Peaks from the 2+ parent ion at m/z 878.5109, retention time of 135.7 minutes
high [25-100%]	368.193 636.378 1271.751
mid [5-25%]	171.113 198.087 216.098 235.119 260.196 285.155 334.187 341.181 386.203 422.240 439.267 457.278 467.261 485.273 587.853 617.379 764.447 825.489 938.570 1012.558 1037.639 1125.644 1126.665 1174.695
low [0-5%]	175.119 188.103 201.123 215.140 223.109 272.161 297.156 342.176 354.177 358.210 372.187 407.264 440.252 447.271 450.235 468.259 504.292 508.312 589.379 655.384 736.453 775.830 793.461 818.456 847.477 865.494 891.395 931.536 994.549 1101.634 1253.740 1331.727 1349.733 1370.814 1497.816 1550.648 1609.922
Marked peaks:
* 260.196 = y2 +LK
* 407.264 = y3 +F
* 508.312 = y4 +T
* 655.384 = y5 +F
* 825.489 = y7 +GL
* 938.570 = y8 +I
* 1037.639 = y9 +V
* 1174.695 = y10 +H
* 587.853 = y10^2
* 1271.751 = y11 +P
* 636.378 = y11^2
* 1370.814 = y12 +V
* 793.461 = y14^2 +NT
* 171.113 = b2 +GI
* 285.155 = b3 +N
* 386.203 = b4 +T
* 485.273 = b5 +V
* 818.456 = b8 +PHV
* 931.536 = b9 +I
* 1101.634 = b11 +GL
* 1609.922 = b15
* 1253.740 = y11-H2O
* 368.193 = b4-H2O
* 467.261 = b5-H2O
* 358.210 = a4
* 457.278 = a5
* 188.103 = int(NT-CO)
* 198.087 = int(NT-H2O)
* 201.123 = int(TV)
* 216.098 = int(NT)
* 235.119 = int(PH)
* 334.187 = int(VPH)
* 447.271 = int(PHVI)
* 504.292 = int(PHVIG)
* 617.379 = int(PHVIGL)
Sequence: GINTVPHVIGLFTFLK [0.99]
Modified residues: none; Molecular formula: C85H134N20O20; Calculated mass: 1755.0083 Da; Mass error: -0.6 ppm; Explained intensity: 77%; Cleavages seen: 13 of 15; Protein match: 5-methyltetrahydropteroyltriglutamate--homocysteine methyltransferase (metE, O67606); Protein positions: 141-156

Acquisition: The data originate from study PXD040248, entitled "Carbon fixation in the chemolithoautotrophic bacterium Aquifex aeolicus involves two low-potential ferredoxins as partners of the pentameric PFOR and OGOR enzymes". This sample is of Aquifex aeolicus origin. Recorded for this sample: strain: VF5; material: cells; medium: SME mineral medium with H2/CO2 and thiosulfate; time: late exponential phase; extract: soluble fraction. Enzyme used for proteolysis: trypsin. Data were collected with HCD fragmentation on Q Exactive.